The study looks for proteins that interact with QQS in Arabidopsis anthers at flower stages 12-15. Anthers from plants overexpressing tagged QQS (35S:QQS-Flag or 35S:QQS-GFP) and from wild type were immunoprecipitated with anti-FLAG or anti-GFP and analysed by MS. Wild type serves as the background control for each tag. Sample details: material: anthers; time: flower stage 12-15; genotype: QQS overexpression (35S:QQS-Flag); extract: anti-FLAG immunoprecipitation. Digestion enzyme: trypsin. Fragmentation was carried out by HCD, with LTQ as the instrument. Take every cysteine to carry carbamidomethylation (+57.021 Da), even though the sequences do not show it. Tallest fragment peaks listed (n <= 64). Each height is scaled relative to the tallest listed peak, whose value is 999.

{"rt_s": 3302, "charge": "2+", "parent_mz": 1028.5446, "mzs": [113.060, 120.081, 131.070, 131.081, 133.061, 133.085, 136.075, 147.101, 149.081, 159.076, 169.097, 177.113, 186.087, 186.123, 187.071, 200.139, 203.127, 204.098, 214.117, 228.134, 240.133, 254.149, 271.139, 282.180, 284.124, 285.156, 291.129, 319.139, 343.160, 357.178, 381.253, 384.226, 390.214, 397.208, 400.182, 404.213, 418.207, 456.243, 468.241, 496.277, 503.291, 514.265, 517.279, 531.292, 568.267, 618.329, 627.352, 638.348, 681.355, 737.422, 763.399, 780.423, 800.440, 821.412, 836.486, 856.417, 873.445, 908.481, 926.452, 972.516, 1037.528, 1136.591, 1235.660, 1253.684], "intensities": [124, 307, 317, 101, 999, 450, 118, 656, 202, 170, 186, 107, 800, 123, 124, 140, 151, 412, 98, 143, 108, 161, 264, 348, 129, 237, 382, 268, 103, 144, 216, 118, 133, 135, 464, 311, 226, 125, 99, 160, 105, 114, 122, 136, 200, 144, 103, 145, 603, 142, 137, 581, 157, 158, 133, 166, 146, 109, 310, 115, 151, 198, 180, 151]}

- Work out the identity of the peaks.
  133.061 -> y1+ +N, 204.098 -> y2+ +A, 291.129 -> y3+ +S, 404.213 -> y4+ +L, 821.412 -> y8+, 186.087 -> b2+ +AN, 285.156 -> b3+ +V, 400.182 -> b4+ +D, 568.267 -> b6+ +PA, 681.355 -> b7+ +L, 780.423 -> b8+ +V, 908.481 -> b9+ +Q, 1037.528 -> b10+ +E, 1136.591 -> b11+ +V, 1235.660 -> b12+ +V, 187.071 -> y2-NH3+, 763.399 -> b8-NH3+, 131.081 -> int(SA-CO), 159.076 -> int(SA), 169.097 -> int(PA), 186.123 -> int(NV-CO), 200.139 -> int(VQ-CO), 214.117 -> int(NV), 228.134 -> int(VQ), 271.139 -> int(GNV), 282.180 -> int(PAL), 284.124 -> int(DPA), 319.139 -> int(FGN), 357.178 -> int(VQE), 384.226 -> int(GNVL), 397.208 -> int(DPAL), 418.207 -> int(VFGN), 456.243 -> int(VQEV), 638.348 -> int(PALVQE), 120.081 -> Imm-F

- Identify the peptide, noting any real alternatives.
  ANVDPALVQEVVFGNVLSAN
Reliability: confident
Alternative assignments: -

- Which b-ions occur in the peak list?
  b2, b3, b4, b6, b7, b8, b9, b10, b11 and b12.

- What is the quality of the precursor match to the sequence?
  Since the calculated m/z is 1028.5391, the error works out to +5.3 ppm.